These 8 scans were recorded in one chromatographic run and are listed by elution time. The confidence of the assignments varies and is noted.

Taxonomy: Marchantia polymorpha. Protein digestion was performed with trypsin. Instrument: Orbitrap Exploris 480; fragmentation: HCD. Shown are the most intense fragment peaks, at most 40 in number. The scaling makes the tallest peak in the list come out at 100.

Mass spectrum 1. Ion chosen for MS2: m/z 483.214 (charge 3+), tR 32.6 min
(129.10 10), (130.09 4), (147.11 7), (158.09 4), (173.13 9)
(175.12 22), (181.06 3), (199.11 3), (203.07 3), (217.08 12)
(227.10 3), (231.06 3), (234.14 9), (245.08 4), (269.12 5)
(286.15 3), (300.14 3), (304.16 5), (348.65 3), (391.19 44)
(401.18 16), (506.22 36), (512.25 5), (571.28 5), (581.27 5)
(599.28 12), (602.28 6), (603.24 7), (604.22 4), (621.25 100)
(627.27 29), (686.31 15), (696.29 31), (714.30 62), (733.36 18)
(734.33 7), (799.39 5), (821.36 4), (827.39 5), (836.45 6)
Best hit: DERPESIDDSER [99%]
Monoisotopic mass: 1446.6223 Da
Matched intensity: 84%
Bonds covered: 9 of 11
Protein's organism: Marchantia polymorpha
Stretches of unproven order: D1-E2, P4-E5
Ion assignments:
(129.10 10) <none>, (130.09 4) <none>, (147.11 7) <none>, (158.09 4) <y1-NH3>, (173.13 9) <none>
(175.12 22) <y1>, (181.06 3) <none>, (199.11 3) <int(PE-CO)>, (203.07 3) <int(DS)>, (217.08 12) <a2>
(227.10 3) <int(PE)>, (231.06 3) <int(DD)>, (234.14 9) <none>, (245.08 4) <b2>, (269.12 5) <none>
(286.15 3) <y2-H2O>, (300.14 3) <none>, (304.16 5) <y2>, (348.65 3) <b6-H2O 2+>, (391.19 44) <y3>
(401.18 16) <b3>, (506.22 36) <y4>, (512.25 5) <int(ERPE)>, (571.28 5) <none>, (581.27 5) <none>
(599.28 12) <a5>, (602.28 6) <y10 2+>, (603.24 7) <y5-H2O>, (604.22 4) <y5-NH3>, (621.25 100) <y5>
(627.27 29) <b5>, (686.31 15) <a6>, (696.29 31) <b6-H2O>, (714.30 62) <b6>, (733.36 18) <none>
(734.33 7) <y6>, (799.39 5) <a7>, (821.36 4) <y7>, (827.39 5) <b7>, (836.45 6) <none>

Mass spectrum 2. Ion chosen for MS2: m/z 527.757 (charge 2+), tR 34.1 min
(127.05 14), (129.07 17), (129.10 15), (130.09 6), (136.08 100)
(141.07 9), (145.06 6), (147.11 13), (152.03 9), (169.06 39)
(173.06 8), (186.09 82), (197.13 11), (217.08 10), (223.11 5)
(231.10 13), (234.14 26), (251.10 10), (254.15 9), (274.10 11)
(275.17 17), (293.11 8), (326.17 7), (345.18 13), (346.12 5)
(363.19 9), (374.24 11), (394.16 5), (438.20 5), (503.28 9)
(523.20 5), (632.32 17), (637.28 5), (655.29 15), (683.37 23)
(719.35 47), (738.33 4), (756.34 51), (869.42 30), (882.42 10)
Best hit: GQITEYESK [99%]
Monoisotopic mass: 1053.4979 Da
Matched intensity: 63%
Bonds covered: 6 of 8
Protein's organism: Marchantia polymorpha
Stretches of unproven order: G1-Q2, E5-Y6
Ion assignments:
(127.05 14) <none>, (129.07 17) <none>, (129.10 15) <y1-H2O>, (130.09 6) <y1-NH3>, (136.08 100) <imm(Y)>
(141.07 9) <none>, (145.06 6) <none>, (147.11 13) <y1>, (152.03 9) <none>, (169.06 39) <b2-NH3>
(173.06 8) <none>, (186.09 82) <b2>, (197.13 11) <none>, (217.08 10) <int(ES)>, (223.11 5) <none>
(231.10 13) <int(TE)>, (234.14 26) <y2>, (251.10 10) <none>, (254.15 9) <none>, (274.10 11) <none>
(275.17 17) <none>, (293.11 8) <int(EY)>, (326.17 7) <none>, (345.18 13) <y3-H2O>, (346.12 5) <none>
(363.19 9) <y3>, (374.24 11) <none>, (394.16 5) <int(TEY)>, (438.20 5) <none>, (503.28 9) <none>
(523.20 5) <int(TEYE)>, (632.32 17) <none>, (637.28 5) <y5-H2O>, (655.29 15) <y5>, (683.37 23) <none>
(719.35 47) <none>, (738.33 4) <y6-H2O>, (756.34 51) <y6>, (869.42 30) <y7>, (882.42 10) <none>

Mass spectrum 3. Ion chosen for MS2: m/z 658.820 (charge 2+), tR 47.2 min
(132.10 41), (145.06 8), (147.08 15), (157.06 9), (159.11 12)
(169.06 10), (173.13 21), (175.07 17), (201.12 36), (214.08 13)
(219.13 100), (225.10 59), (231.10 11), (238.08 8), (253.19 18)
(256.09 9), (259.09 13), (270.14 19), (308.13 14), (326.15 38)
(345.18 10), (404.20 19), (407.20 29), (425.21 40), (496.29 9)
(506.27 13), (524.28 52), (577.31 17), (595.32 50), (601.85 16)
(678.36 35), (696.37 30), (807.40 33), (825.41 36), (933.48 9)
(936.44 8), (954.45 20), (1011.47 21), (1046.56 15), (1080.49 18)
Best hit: SHTVVATEEGSSL [99%]
Monoisotopic mass: 1315.6256 Da
Matched intensity: 84%
Bonds covered: 11 of 12
Stretches of unproven order: S1-H2
Ion assignments:
(132.10 41) <y1>, (145.06 8) <int(GS)>, (147.08 15) <int(SS-CO)>, (157.06 9) <int(SS-H2O)>, (159.11 12) <none>
(169.06 10) <none>, (173.13 21) <none>, (175.07 17) <int(SS)>, (201.12 36) <y2-H2O>, (214.08 13) <none>
(219.13 100) <y2>, (225.10 59) <b2>, (231.10 11) <int(TE)>, (238.08 8) <none>, (253.19 18) <none>
(256.09 9) <none>, (259.09 13) <int(EE)>, (270.14 19) <none>, (308.13 14) <b3-H2O>, (326.15 38) <b3>
(345.18 10) <y4-H2O>, (404.20 19) <b8-H2O 2+>, (407.20 29) <b4-H2O>, (425.21 40) <b4>, (496.29 9) <a5>
(506.27 13) <b5-H2O>, (524.28 52) <b5>, (577.31 17) <b6-H2O>, (595.32 50) <b6>, (601.85 16) <none>
(678.36 35) <b7-H2O>, (696.37 30) <b7>, (807.40 33) <b8-H2O>, (825.41 36) <b8>, (933.48 9) <none>
(936.44 8) <b9-H2O>, (954.45 20) <b9>, (1011.47 21) <b10>, (1046.56 15) <none>, (1080.49 18) <b11-H2O>

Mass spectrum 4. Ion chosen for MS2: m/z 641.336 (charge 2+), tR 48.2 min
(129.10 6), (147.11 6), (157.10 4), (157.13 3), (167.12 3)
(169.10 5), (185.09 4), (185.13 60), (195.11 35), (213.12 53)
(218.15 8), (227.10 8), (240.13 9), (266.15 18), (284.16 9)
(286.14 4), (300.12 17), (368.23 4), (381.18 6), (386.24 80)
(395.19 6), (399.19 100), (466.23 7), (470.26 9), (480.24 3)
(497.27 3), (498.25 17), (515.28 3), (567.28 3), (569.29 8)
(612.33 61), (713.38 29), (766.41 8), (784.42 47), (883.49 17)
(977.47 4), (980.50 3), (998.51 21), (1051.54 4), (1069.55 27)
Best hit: [Delta:H(2)C(2)]-VSADVATPEPAAK [85%]
Monoisotopic mass: 1280.6612 Da
Matched intensity: 95%
Bonds covered: 10 of 12
Protein's organism: Marchantia polymorpha
Stretches of unproven order: V1-S2, P10-A11
Ion assignments:
(129.10 6) <y1-H2O>, (147.11 6) <y1>, (157.10 4) <none>, (157.13 3) <none>, (167.12 3) <none>
(169.10 5) <int(PA)>, (185.09 4) <none>, (185.13 60) <a2>, (195.11 35) <b2-H2O>, (213.12 53) <b2>
(218.15 8) <y2>, (227.10 8) <int(PE)>, (240.13 9) <int(PAA)>, (266.15 18) <b3-H2O>, (284.16 9) <b3>
(286.14 4) <int(ADV)>, (300.12 17) <none>, (368.23 4) <y4-H2O>, (381.18 6) <b4-H2O>, (386.24 80) <y4>
(395.19 6) <int(PEPA)>, (399.19 100) <b4>, (466.23 7) <int(PEPAA)>, (470.26 9) <a5>, (480.24 3) <b5-H2O>
(497.27 3) <y5-H2O>, (498.25 17) <b5>, (515.28 3) <y5>, (567.28 3) <none>, (569.29 8) <b6>
(612.33 61) <y6>, (713.38 29) <y7>, (766.41 8) <y8-H2O>, (784.42 47) <y8>, (883.49 17) <y9>
(977.47 4) <none>, (980.50 3) <y10-H2O>, (998.51 21) <y10>, (1051.54 4) <y11-H2O>, (1069.55 27) <y11>

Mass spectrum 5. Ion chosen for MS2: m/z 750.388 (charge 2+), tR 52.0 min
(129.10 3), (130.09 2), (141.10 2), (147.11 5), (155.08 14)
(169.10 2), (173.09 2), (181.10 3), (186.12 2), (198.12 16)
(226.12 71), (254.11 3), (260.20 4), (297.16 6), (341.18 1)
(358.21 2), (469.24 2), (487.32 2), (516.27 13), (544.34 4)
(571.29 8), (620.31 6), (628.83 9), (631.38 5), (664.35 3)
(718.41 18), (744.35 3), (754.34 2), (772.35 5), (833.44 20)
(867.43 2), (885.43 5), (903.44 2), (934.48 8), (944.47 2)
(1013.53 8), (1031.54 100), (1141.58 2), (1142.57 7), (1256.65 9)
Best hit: ATAPQPTN[Deamidated]SSGGGILK [99%]
Monoisotopic mass: 1498.7627 Da
Matched intensity: 88%
Bonds covered: 12 of 15
Protein's organism: Marchantia polymorpha
Stretches of unproven order: A1-T2, G12-I14
Ion assignments:
(129.10 3) <y1-H2O>, (130.09 2) <y1-NH3>, (141.10 2) <int(AP-CO)>, (147.11 5) <y1>, (155.08 14) <b2-H2O>
(169.10 2) <int(AP)>, (173.09 2) <b2>, (181.10 3) <none>, (186.12 2) <none>, (198.12 16) <none>
(226.12 71) <b3-H2O>, (254.11 3) <none>, (260.20 4) <y2>, (297.16 6) <int(APQ)>, (341.18 1) <b4>
(358.21 2) <none>, (469.24 2) <b5>, (487.32 2) <y5>, (516.27 13) <y11 2+>, (544.34 4) <y6>
(571.29 8) <y12-H2O 2+>, (620.31 6) <y13-NH3 2+>, (628.83 9) <y13 2+>, (631.38 5) <y7>, (664.35 3) <y14 2+>
(718.41 18) <y8>, (744.35 3) <none>, (754.34 2) <none>, (772.35 5) <none>, (833.44 20) <y9>
(867.43 2) <none>, (885.43 5) <none>, (903.44 2) <none>, (934.48 8) <y10>, (944.47 2) <none>
(1013.53 8) <y11-H2O>, (1031.54 100) <y11>, (1141.58 2) <y12-H2O>, (1142.57 7) <y12-NH3>, (1256.65 9) <y13>

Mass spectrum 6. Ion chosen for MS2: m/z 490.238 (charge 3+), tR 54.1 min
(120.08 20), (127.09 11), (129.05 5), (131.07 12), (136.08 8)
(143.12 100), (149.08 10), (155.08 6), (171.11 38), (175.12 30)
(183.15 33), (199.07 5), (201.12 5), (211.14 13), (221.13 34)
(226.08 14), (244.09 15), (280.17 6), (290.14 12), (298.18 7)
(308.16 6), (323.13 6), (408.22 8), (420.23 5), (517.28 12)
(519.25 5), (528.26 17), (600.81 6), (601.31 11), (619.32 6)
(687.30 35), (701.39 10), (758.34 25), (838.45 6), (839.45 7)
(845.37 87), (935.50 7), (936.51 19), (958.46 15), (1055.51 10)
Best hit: AVENPLSANT[Dehydrated]AEDR [55%]; else AVENPLSANTAE[Dehydrated]DR [30%]
These differ only in where the modification sits.
Protein's organism: Marchantia polymorpha
Ion assignments, assuming the first:
(120.08 20) <none>, (127.09 11) <int(T[Dehydrated]A-CO)>, (129.05 5) <none>, (131.07 12) <none>, (136.08 8) <none>
(143.12 100) <a2>, (149.08 10) <none>, (155.08 6) <int(T[Dehydrated]A)>, (171.11 38) <b2>, (175.12 30) <y1>
(183.15 33) <int(PL-CO)>, (199.07 5) <none>, (201.12 5) <int(LS)>, (211.14 13) <int(PL)>, (221.13 34) <none>
(226.08 14) <int(EN-H2O)>, (244.09 15) <int(EN)>, (280.17 6) <int(PLS-H2O)>, (290.14 12) <y2>, (298.18 7) <int(PLS)>
(308.16 6) <none>, (323.13 6) <none>, (408.22 8) <none>, (420.23 5) <none>, (517.28 12) <none>
(519.25 5) <y10-H2O 2+>, (528.26 17) <y10 2+>, (600.81 6) <none>, (601.31 11) <none>, (619.32 6) <none>
(687.30 35) <y6>, (701.39 10) <none>, (758.34 25) <y7>, (838.45 6) <none>, (839.45 7) <none>
(845.37 87) <y8>, (935.50 7) <none>, (936.51 19) <none>, (958.46 15) <y9>, (1055.51 10) <y10>

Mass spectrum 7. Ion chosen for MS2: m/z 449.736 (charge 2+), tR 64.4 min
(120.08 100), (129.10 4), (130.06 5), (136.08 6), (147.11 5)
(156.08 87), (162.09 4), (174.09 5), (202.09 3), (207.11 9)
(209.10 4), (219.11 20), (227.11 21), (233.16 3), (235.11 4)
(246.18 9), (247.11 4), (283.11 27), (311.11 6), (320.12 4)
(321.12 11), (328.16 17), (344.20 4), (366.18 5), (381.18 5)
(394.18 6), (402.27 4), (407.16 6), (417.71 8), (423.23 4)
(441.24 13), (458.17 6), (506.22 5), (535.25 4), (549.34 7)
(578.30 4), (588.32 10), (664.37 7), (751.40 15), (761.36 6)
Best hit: FSDFGVVK [95%]
Monoisotopic mass: 897.4596 Da
Matched intensity: 36%
Bonds covered: 6 of 7
Stretches of unproven order: G5-V6
Ion assignments:
(120.08 100) <imm(F)>, (129.10 4) <y1-H2O>, (130.06 5) <none>, (136.08 6) <none>, (147.11 5) <y1>
(156.08 87) <none>, (162.09 4) <none>, (174.09 5) <none>, (202.09 3) <none>, (207.11 9) <a2>
(209.10 4) <none>, (219.11 20) <none>, (227.11 21) <none>, (233.16 3) <none>, (235.11 4) <b2>
(246.18 9) <y2>, (247.11 4) <none>, (283.11 27) <none>, (311.11 6) <none>, (320.12 4) <int(DFG)>
(321.12 11) <none>, (328.16 17) <none>, (344.20 4) <none>, (366.18 5) <none>, (381.18 5) <none>
(394.18 6) <none>, (402.27 4) <y4>, (407.16 6) <int(SDFG)>, (417.71 8) <none>, (423.23 4) <none>
(441.24 13) <none>, (458.17 6) <none>, (506.22 5) <none>, (535.25 4) <none>, (549.34 7) <y5>
(578.30 4) <none>, (588.32 10) <none>, (664.37 7) <y6>, (751.40 15) <y7>, (761.36 6) <none>

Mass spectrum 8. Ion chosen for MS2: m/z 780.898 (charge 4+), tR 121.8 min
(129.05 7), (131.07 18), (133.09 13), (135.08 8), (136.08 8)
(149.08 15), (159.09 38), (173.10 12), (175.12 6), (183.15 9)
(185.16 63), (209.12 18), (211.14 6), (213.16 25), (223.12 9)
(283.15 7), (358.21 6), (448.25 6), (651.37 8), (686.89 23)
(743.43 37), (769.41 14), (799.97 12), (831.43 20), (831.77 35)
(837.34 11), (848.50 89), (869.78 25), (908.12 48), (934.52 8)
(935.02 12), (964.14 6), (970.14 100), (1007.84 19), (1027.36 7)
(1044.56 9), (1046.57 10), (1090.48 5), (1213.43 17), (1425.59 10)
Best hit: no confident match